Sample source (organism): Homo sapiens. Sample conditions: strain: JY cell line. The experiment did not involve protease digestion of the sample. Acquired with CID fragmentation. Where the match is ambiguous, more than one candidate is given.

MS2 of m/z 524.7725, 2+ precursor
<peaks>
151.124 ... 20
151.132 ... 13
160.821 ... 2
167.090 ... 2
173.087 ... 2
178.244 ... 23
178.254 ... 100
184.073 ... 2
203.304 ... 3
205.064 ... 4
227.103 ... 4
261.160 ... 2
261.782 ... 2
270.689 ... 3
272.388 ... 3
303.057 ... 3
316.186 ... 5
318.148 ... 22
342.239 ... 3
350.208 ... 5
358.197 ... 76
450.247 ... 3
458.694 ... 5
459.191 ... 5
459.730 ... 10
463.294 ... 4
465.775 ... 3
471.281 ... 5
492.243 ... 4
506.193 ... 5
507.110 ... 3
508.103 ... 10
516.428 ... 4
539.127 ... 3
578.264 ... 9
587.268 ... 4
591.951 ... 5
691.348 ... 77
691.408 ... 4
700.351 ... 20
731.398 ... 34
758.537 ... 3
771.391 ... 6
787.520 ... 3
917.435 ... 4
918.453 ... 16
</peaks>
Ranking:
1) GM[Oxidation]IPYLPEL, 99%
Modifications: oxidation on M2
Formula: C49H77N9O14S
Intensity explained: 43%
Bond coverage: 5 of 8
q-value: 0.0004
From protein: Transportin-1 (TNPO1, Q92973)
Location: 439-447
Organism: Homo sapiens
Observed mass: 1047.530 Da
Order not fixed by the main ion series: G1-M2, P4-Y5, P7-E8
Peak assignments:
<peaks>
151.124 ... 20 ?
151.132 ... 13 ?
160.821 ... 2 ?
167.090 ... 2 ?
173.087 ... 2 ?
178.244 ... 23 ?
178.254 ... 100 ?
184.073 ... 2 ?
203.304 ... 3 ?
205.064 ... 4 b2
227.103 ... 4 int(PE)
261.160 ... 2 ?
261.782 ... 2 ?
270.689 ... 3 ?
272.388 ... 3 ?
303.057 ... 3 ?
316.186 ... 5 ?
318.148 ... 22 b3
342.239 ... 3 ?
350.208 ... 5 ?
358.197 ... 76 y3
450.247 ... 3 ?
458.694 ... 5 ?
459.191 ... 5 ?
459.730 ... 10 ?
463.294 ... 4 ?
465.775 ... 3 ?
471.281 ... 5 y4
492.243 ... 4 ?
506.193 ... 5 ?
507.110 ... 3 ?
508.103 ... 10 ?
516.428 ... 4 ?
539.127 ... 3 ?
578.264 ... 9 b5
587.268 ... 4 ?
591.951 ... 5 ?
691.348 ... 77 b6
691.408 ... 4 ?
700.351 ... 20 ?
731.398 ... 34 y6
758.537 ... 3 ?
771.391 ... 6 ?
787.520 ... 3 ?
917.435 ... 4 b8
918.453 ... 16 ?
</peaks>
Another precursor seems to contribute: SLQEEIAFL/2 at m/z 525.28, with y3 350.21, y4 463.29, b5 587.27, b6 700.35, b7 771.39, b8 918.45